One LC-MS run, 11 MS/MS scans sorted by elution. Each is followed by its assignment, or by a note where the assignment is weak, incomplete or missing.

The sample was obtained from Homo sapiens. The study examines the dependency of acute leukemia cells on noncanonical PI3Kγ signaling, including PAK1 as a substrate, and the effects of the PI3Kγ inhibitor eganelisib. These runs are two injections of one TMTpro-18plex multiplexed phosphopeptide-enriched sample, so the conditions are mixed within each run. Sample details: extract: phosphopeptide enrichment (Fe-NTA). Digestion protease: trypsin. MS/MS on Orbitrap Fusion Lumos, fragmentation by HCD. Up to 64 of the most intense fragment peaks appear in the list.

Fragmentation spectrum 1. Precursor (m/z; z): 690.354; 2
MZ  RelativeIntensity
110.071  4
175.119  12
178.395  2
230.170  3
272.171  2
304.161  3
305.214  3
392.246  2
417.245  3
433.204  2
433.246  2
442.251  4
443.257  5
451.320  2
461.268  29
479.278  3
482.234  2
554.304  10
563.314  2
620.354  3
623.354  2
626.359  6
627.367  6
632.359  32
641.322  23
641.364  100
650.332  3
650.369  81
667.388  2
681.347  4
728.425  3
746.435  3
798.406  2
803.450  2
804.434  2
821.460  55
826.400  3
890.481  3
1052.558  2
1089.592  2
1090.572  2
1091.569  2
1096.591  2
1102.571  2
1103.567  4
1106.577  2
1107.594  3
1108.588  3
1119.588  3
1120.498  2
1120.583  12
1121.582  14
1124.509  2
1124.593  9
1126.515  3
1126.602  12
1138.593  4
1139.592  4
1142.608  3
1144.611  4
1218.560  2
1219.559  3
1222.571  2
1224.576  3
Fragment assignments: 175.12 = y1 | 304.16 = y2 | 417.25 = y3 | 554.30 = y4 | 667.39 = y5 | 821.46 = y7 | 392.25 = b1 | 826.40 = b5 | 482.23 = b6++ | 803.45 = y7-H2O | 804.43 = y7-NH3 | 890.48 = y8-H3PO4 | 461.27 = b2-H3PO4 | 728.43 = b5-H3PO4 | 433.25 = b6-H3PO4++ | 798.41 = a5 | 641.36 = precursor-H3PO4++ | 681.35 = precursor-H2O++ | 110.07 = Imm-H | 305.21 = whole tag
Peptide: [TMTpro]-SS[Phospho]PGIHLER - firm
Modifications: a TMTpro tag on the N-terminus and phosphorylation on S2
Theoretical neutral mass: 1378.6931 Da
Organism: Homo sapiens
Neutral mass: 1378.693 Da

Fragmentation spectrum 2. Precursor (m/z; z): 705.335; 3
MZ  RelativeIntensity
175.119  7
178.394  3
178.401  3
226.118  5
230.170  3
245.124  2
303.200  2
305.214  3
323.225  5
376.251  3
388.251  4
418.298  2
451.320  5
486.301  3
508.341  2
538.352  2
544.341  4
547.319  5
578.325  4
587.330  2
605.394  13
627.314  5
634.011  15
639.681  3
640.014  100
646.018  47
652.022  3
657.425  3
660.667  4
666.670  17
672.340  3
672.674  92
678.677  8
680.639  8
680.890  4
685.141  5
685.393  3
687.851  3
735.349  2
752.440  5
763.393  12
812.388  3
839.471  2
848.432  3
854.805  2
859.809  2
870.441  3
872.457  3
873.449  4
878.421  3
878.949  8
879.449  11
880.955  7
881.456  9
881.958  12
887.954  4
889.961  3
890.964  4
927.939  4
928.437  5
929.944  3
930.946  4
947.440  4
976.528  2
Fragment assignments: 175.12 = y1 | 547.32 = y5 | 763.39 = y7 | 878.42 = y8 | 418.30 = b1 | 245.12 = y2-NH3 | 947.44 = y9-H3PO4 | 687.85 = y13-H3PO4++ | 544.34 = b3-H3PO4 | 657.43 = b4-H3PO4 | 486.30 = b7-H3PO4++ | 627.31 = b9-H3PO4++ | 735.35 = b11-H3PO4++ | 672.67 = precursor-H3PO4+++ | 305.21 = whole tag
Peptide: [TMTpro]-LGS[Phospho]LSARS[Phospho]DSEATISR - good
Modifications: a TMTpro tag on the N-terminus, phosphorylation on S3 and phosphorylation on S8
Theoretical neutral mass: 2112.9778 Da
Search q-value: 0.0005
Organism: Homo sapiens
Neutral mass: 2112.983 Da

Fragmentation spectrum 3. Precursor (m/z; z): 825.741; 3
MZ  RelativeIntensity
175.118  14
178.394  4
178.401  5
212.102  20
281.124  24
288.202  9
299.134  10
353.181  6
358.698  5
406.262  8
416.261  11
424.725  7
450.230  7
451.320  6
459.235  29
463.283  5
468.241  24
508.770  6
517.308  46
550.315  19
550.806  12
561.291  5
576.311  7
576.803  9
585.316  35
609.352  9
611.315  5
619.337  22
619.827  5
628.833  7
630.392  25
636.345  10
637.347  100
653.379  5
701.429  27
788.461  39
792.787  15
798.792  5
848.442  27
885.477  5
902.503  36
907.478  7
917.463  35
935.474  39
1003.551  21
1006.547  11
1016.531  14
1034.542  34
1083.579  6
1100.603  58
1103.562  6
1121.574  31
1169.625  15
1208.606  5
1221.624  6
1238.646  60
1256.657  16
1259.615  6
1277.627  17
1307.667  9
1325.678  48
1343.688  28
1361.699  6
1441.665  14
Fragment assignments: 175.12 = y1 | 288.20 = y2 | 416.26 = y3 | 517.31 = y4 | 630.39 = y5 | 701.43 = y6 | 788.46 = y7 | 902.50 = y8 | 1003.55 = y9 | 1100.60 = y10 | 550.81 = y10++ | 1441.67 = y13 | 406.26 = b1 | 463.28 = b2 | 550.32 = b3 | 637.35 = b4 | 848.44 = b6 | 935.47 = b7 | 1034.54 = b8 | 1121.57 = b9 | 1208.61 = b10 | 885.48 = y8-NH3 | 1083.58 = y10-NH3 | 1169.63 = y11-H3PO4 | 585.32 = y11-H3PO4++ | 1256.66 = y12-H3PO4 | 628.83 = y12-H3PO4++ | 1343.69 = y13-H3PO4 | 619.34 = b4-H2O | 917.46 = b7-H2O | 1016.53 = b8-H2O | 1103.56 = b9-H2O | 1277.63 = b11-H3PO4 | 609.35 = a4 | 907.48 = a7 | 1006.55 = a8 | 212.10 = PN internal | 281.12 = SPN-H2O internal | 299.13 = SPN internal
Peptide: [TMTpro]-TGSSPNSVSSS[Phospho]PTNSAITQLR - firm
Modifications: a TMTpro tag on the N-terminus and phosphorylation on S11
Theoretical neutral mass: 2474.1975 Da
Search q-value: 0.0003
Organism: Homo sapiens
Neutral mass: 2474.201 Da

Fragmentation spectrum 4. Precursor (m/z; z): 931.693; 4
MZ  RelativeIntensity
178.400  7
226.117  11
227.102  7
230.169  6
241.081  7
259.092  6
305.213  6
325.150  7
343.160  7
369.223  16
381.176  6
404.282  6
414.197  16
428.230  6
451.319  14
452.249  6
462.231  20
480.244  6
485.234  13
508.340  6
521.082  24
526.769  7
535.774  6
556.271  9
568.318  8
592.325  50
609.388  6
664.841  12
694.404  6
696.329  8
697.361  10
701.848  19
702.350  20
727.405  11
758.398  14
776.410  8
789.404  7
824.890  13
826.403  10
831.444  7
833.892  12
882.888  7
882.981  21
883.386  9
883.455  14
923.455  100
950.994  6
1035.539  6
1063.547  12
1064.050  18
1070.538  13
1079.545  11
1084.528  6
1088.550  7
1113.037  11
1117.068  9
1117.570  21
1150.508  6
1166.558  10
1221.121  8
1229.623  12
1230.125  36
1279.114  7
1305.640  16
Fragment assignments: 369.22 = y3 | 568.32 = y5 | 697.36 = y6 | 826.40 = y7 | 923.46 = y8 | 462.23 = y8++ | 1079.55 = y10 | 1305.64 = y12 | 701.85 = y13++ | 592.33 = b3 | 1117.07 = y22-H3PO4++ | 1229.62 = y24-H3PO4++ | 758.40 = b5-H3PO4 | 1070.54 = b9-H3PO4 | 1150.51 = b9-H2O | 226.12 = PAG internal | 381.18 = GPPE internal | 480.24 = PPEGV internal | 305.21 = whole tag | 702.35 = y13++ isotope | 1117.57 = y22-H3PO4++ isotope
Peptide: [TMTpro]-GTEPS[Phospho]PGGTPQPSRPVS[Phospho]PAGPPEGVPEEAQPPR - tentative or [TMTpro]-GTEPSPGGT[Phospho]PQPSRPVS[Phospho]PAGPPEGVPEEAQPPR - speculative or [TMTpro]-GTEPS[Phospho]PGGTPQPS[Phospho]RPVSPAGPPEGVPEEAQPPR - speculative or [TMTpro]-GTEPSPGGT[Phospho]PQPS[Phospho]RPVSPAGPPEGVPEEAQPPR - speculative
Organism: Homo sapiens
Neutral mass: 3722.743 Da

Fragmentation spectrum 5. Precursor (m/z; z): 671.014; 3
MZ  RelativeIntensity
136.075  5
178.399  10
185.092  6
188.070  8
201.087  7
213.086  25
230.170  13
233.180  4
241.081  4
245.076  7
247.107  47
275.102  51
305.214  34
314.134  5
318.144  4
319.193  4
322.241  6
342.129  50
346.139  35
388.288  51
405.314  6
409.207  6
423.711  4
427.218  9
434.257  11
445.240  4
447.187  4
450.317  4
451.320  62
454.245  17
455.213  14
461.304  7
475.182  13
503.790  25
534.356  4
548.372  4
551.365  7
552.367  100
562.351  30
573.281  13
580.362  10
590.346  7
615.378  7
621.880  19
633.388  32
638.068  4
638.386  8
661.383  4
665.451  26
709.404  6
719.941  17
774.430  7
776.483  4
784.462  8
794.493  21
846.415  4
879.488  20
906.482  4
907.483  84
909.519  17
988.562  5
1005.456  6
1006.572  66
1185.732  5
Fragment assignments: 451.32 = y1 | 552.37 = y2 | 665.45 = y3 | 794.49 = y4 | 909.52 = y5 | 1006.57 = y6 | 503.79 = y6++ | 719.94 = y7++ | 784.46 = y8++ | 1005.46 = b5 | 534.36 = y2-H2O | 776.48 = y4-H2O | 988.56 = y6-H2O | 275.10 = b2-H3PO4 | 346.14 = b3-H3PO4 | 475.18 = b4-H3PO4 | 907.48 = b5-H3PO4 | 454.25 = b5-H3PO4++ | 185.09 = PD-CO internal | 201.09 = AE internal | 213.09 = PD internal | 245.08 = DE internal | 342.13 = PDE internal | 455.21 = PDEI internal | 562.35 = EK[TMTpro] internal | 615.38 = AEK[TMTpro]-H2O internal | 633.39 = AEK[TMTpro] internal | 774.43 = EK[TMTpro]PD internal | 136.08 = Imm-Y | 305.21 = whole tag
Peptide: [Acetyl]-S[Phospho]YAEK[TMTpro]PDEITK[TMTpro] - firm
Modifications: acetylation on the N-terminus, phosphorylation on S1, a TMTpro tag on K5 and a TMTpro tag on K11
Theoretical neutral mass: 2010.0208 Da
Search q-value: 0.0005
Organism: Homo sapiens
Neutral mass: 2010.020 Da

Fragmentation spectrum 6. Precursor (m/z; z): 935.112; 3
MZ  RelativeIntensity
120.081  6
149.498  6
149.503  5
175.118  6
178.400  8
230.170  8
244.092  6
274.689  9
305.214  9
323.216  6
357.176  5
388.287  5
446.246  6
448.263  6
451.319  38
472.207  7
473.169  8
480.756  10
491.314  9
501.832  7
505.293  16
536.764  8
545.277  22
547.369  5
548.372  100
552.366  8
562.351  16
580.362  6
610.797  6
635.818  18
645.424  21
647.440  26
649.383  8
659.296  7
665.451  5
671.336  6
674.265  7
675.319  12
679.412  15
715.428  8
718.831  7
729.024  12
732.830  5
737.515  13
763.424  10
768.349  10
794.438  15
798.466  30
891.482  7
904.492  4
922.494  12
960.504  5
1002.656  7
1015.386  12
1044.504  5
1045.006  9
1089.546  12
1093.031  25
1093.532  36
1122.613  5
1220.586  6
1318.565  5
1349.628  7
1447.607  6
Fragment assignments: 451.32 = y1 | 548.37 = y2 | 274.69 = y2++ | 679.41 = y3 | 794.44 = y4 | 922.49 = y5 | 1122.61 = y7 | 491.31 = b2 | 562.35 = b3 | 649.38 = b4 | 763.42 = b5 | 891.48 = b6 | 1318.57 = b9 | 1447.61 = b10 | 904.49 = y5-H2O | 960.50 = b7-H3PO4 | 1089.55 = b8-H3PO4 | 1220.59 = b9-H3PO4 | 1349.63 = b10-H3PO4 | 357.18 = LQD internal | 120.08 = Imm-F | 305.21 = whole tag
Peptide: [TMTpro]-SVASNQS[Phospho]EMEFSSLQDMPK[TMTpro] - firm
Modifications: a TMTpro tag on the N-terminus, phosphorylation on S7 and a TMTpro tag on K19
Theoretical neutral mass: 2802.3102 Da
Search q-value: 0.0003
Organism: Homo sapiens
Neutral mass: 2802.314 Da

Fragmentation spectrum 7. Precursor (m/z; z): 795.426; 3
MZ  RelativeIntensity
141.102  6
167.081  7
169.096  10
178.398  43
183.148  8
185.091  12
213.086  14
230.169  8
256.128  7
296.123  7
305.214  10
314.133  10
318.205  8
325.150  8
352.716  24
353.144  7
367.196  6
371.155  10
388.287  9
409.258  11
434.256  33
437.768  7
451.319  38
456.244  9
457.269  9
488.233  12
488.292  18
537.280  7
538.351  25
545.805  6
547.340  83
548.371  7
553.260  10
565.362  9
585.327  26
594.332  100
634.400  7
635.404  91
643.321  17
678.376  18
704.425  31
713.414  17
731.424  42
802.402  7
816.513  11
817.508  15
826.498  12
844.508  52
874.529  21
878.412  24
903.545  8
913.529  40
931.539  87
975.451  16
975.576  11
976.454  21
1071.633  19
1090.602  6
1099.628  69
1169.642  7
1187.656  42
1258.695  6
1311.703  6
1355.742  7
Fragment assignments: 451.32 = y1 | 538.35 = y2 | 635.40 = y3 | 318.21 = y3++ | 802.40 = y4 | 537.28 = y7++ | 643.32 = y9++ | 434.26 = b1 | 547.34 = b2 | 731.42 = b4 | 844.51 = b5 | 931.54 = b6 | 1099.63 = b8 | 1311.70 = b10 | 704.43 = y4-H3PO4 | 352.72 = y4-H3PO4++ | 817.51 = y5-H3PO4 | 409.26 = y5-H3PO4++ | 874.53 = y6-H3PO4 | 437.77 = y6-H3PO4++ | 975.58 = y7-H3PO4 | 488.29 = y7-H3PO4++ | 1090.60 = y8-H3PO4 | 545.81 = y8-H3PO4++ | 1187.66 = y9-H3PO4 | 594.33 = y9-H3PO4++ | 1258.70 = y10-H3PO4 | 1355.74 = y11-H3PO4 | 678.38 = y11-H3PO4++ | 713.41 = b4-H2O | 826.50 = b5-H2O | 913.53 = b6-H2O | 816.51 = a5 | 903.55 = a6 | 1071.63 = a8 | 141.10 = PA-CO internal | 167.08 = PS-H2O internal | 169.10 = PA internal | 185.09 = PS internal | 213.09 = PD internal | 256.13 = SPA internal | 296.12 = PDT-H2O internal | 314.13 = PDT internal | 371.16 = PDTG internal | 305.21 = whole tag
Peptide: [TMTpro]-ELPSLSPAPDTGLS[Phospho]PSK[TMTpro] - firm
Modifications: a TMTpro tag on the N-terminus, phosphorylation on S14 and a TMTpro tag on K17
Theoretical neutral mass: 2383.2533 Da
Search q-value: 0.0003
Organism: Homo sapiens
Neutral mass: 2383.256 Da

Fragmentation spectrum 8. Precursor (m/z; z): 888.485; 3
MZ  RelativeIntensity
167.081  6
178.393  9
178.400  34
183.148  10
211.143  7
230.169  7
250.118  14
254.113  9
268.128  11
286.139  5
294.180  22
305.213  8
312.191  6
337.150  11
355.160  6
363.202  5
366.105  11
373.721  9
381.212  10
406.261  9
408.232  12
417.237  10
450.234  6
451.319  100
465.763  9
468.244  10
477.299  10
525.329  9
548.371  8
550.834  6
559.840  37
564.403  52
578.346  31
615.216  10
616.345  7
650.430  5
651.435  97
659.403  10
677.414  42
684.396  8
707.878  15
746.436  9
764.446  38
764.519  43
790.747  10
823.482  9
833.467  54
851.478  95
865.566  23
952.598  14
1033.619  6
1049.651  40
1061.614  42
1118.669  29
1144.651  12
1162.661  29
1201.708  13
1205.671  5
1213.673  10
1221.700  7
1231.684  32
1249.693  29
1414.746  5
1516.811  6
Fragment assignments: 451.32 = y1 | 564.40 = y2 | 651.44 = y3 | 764.52 = y4 | 865.57 = y5 | 952.60 = y6 | 1049.65 = y7 | 525.33 = y7++ | 1414.75 = y10 | 707.88 = y10++ | 406.26 = b1 | 477.30 = b2 | 578.35 = b3 | 677.41 = b4 | 764.45 = b5 | 851.48 = b6 | 1061.61 = b8 | 1162.66 = b9 | 1249.69 = b10 | 1118.67 = y8-H3PO4 | 559.84 = y8-H3PO4++ | 659.40 = b4-H2O | 746.44 = b5-H2O | 833.47 = b6-H2O | 1144.65 = b9-H2O | 1231.68 = b10-H2O | 1516.81 = b13-H3PO4 | 823.48 = a6 | 1033.62 = a8 | 1221.70 = a10 | 183.15 = PL-CO internal | 211.14 = PL internal | 268.13 = TSP-H2O internal | 286.14 = TSP internal | 294.18 = PLT-H2O internal | 312.19 = PLT internal | 366.11 = PTS[Phospho] internal | 305.21 = whole tag
Peptide: [TMTpro]-TATVSSPLTSPTS[Phospho]PSTLSLK[TMTpro] - firm
Modifications: a TMTpro tag on the N-terminus, phosphorylation on S13 and a TMTpro tag on K20
Theoretical neutral mass: 2662.4327 Da
Organism: Homo sapiens
Neutral mass: 2662.433 Da

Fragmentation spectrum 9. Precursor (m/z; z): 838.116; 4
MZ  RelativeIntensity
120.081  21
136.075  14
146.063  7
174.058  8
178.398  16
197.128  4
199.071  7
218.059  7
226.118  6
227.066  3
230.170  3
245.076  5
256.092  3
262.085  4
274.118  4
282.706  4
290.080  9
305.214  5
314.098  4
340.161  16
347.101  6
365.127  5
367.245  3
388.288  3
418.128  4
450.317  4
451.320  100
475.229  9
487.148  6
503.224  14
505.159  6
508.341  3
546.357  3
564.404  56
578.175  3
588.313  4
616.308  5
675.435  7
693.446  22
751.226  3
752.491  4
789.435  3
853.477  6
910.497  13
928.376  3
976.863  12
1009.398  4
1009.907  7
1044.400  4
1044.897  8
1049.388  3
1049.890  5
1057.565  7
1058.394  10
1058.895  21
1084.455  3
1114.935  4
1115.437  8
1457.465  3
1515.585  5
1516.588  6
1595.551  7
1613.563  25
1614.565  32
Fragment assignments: 451.32 = y1 | 564.40 = y2 | 282.71 = y2++ | 693.45 = y3 | 853.48 = y4 | 910.50 = y5 | 1057.57 = y6 | 174.06 = b1 | 418.13 = b3 | 505.16 = b4 | 751.23 = b6 | 675.44 = y3-H2O | 487.15 = b4-H2O | 1457.47 = b12-CH4SO | 1613.56 = b13-CH4SO | 146.06 = a1 | 218.06 = GC[Carbamidomethyl] internal | 226.12 = PQ internal | 227.07 = ED-H2O internal | 245.08 = ED internal | 262.09 = C[Carbamidomethyl]E-CO internal | 290.08 = C[Carbamidomethyl]E internal | 340.16 = PQN internal | 347.10 = GC[Carbamidomethyl]E internal | 365.13 = FGC[Carbamidomethyl] internal | 367.25 = PLR internal | 503.22 = PQNY internal | 616.31 = PQNYL internal | 120.08 = Imm-F | 136.08 = Imm-Y | 305.21 = whole tag | 1614.57 = b13-CH4SO isotope
Peptide: [Acetyl]-MEDSMDM[Oxidation]DMS[Phospho]PLRPQNYLFGC[Carbamidomethyl]ELK[TMTpro] - good
Modifications: acetylation on the N-terminus, oxidation on M7, phosphorylation on S10, carbamidomethylation on C21 and a TMTpro tag on K24
Theoretical neutral mass: 3348.4207 Da
Organism: Homo sapiens
Neutral mass: 3348.435 Da

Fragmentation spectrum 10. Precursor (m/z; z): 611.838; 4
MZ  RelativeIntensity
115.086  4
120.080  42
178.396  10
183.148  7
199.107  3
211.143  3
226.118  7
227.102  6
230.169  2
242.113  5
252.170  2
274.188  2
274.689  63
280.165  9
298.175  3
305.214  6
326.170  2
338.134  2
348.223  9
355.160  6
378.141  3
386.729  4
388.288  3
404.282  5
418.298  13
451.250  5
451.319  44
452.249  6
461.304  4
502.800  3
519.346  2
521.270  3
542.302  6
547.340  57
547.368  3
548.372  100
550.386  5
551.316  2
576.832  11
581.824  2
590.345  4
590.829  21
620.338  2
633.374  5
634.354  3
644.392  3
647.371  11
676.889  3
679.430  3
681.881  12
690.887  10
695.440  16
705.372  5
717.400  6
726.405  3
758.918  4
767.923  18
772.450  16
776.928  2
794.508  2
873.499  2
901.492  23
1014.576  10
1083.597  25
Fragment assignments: 451.32 = y1 | 548.37 = y2 | 274.69 = y2++ | 695.44 = y3 | 348.22 = y3++ | 794.51 = y4 | 418.30 = b1 | 547.34 = b2 | 644.39 = b3 | 772.45 = b4 | 901.49 = b5 | 1014.58 = b6 | 1083.60 = b7-H3PO4 | 519.35 = a2 | 873.50 = a5 | 183.15 = PL-CO internal | 199.11 = EP-CO internal | 211.14 = PL internal | 226.12 = PQ internal | 227.10 = EP internal | 280.17 = PLS-H2O internal | 298.18 = PLS internal | 355.16 = EPQ internal | 378.14 = LS[Phospho]P internal | 120.08 = Imm-F | 305.21 = whole tag
Peptide: [TMTpro]-LEPQELS[Phospho]PLSATVFPK[TMTpro] - firm
Modifications: a TMTpro tag on the N-terminus, phosphorylation on S7 and a TMTpro tag on K16
Theoretical neutral mass: 2443.3261 Da
Neutral mass: 2443.323 Da

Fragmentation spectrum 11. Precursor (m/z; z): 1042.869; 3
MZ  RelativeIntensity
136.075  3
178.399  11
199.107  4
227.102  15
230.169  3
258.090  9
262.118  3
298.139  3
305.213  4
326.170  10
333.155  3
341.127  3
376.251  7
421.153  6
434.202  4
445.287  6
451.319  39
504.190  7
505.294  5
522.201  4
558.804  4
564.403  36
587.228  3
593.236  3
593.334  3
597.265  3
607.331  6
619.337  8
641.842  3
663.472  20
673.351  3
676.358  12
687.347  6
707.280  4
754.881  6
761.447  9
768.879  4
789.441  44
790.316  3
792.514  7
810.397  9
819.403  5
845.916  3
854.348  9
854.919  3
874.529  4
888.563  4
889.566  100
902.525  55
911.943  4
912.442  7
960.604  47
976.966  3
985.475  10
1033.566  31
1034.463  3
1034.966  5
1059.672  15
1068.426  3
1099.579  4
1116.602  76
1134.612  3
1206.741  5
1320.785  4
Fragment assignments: 451.32 = y1 | 564.40 = y2 | 663.47 = y3 | 792.51 = y4 | 889.57 = y5 | 445.29 = y5++ | 960.60 = y6 | 1059.67 = y7 | 1206.74 = y8 | 1320.79 = y9 | 376.25 = b1 | 505.29 = b2 | 619.34 = b3 | 676.36 = b4 | 789.44 = b5 | 902.53 = b6 | 1033.57 = b7 | 1116.60 = b8-H3PO4 | 761.45 = a5 | 874.53 = a6 | 199.11 = PE-CO internal | 227.10 = PE internal | 258.09 = PC[Carbamidomethyl] internal | 262.12 = NF internal | 298.14 = APE internal | 326.17 = PEV internal | 333.16 = ANF internal | 421.15 = PC[Carbamidomethyl]Y internal | 434.20 = TANF internal | 522.20 = PC[Carbamidomethyl]YT internal | 593.24 = PC[Carbamidomethyl]YTA internal | 707.28 = PC[Carbamidomethyl]YTAN internal | 136.08 = Imm-Y | 305.21 = whole tag
Peptide: [TMTpro]-AENGLLMT[Phospho]PC[Carbamidomethyl]YTANFVAPEVLK[TMTpro] - firm
Modifications: a TMTpro tag on the N-terminus, phosphorylation on T8, carbamidomethylation on C10 and a TMTpro tag on K22
Theoretical neutral mass: 3125.5828 Da
Neutral mass: 3125.585 Da